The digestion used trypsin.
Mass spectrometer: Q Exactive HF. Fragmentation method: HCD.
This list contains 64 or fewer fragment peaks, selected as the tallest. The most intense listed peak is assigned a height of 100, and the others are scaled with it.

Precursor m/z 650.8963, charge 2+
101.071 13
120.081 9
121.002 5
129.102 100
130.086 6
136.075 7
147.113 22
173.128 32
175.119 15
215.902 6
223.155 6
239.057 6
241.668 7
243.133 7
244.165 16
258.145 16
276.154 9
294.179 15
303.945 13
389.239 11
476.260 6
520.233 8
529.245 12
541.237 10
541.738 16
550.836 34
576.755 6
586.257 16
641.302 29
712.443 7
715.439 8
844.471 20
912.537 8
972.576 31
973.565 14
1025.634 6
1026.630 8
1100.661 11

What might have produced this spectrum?
SIKKEVQVIEK
Posterior probability: 0.99

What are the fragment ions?
y1 147.11
y2 276.15
y3 389.24
y6 715.44
y7 844.47
y8 972.58
y9 1100.66
y9++ 550.84
b8 912.54
b9 1025.63
y1-H2O 129.10
y1-NH3 130.09
y2-H2O 258.15
a2 173.13
immonium Q 101.07

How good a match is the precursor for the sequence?
A theoretical m/z of 650.8954 puts the error at +1.4 ppm.

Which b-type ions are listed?
b8 and b9.

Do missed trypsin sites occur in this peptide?
2 (after K3 and K4).

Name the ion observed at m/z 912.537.
m/z 912.537, ion b8, the first 8 residues (SIKKEVQV), charge 1+.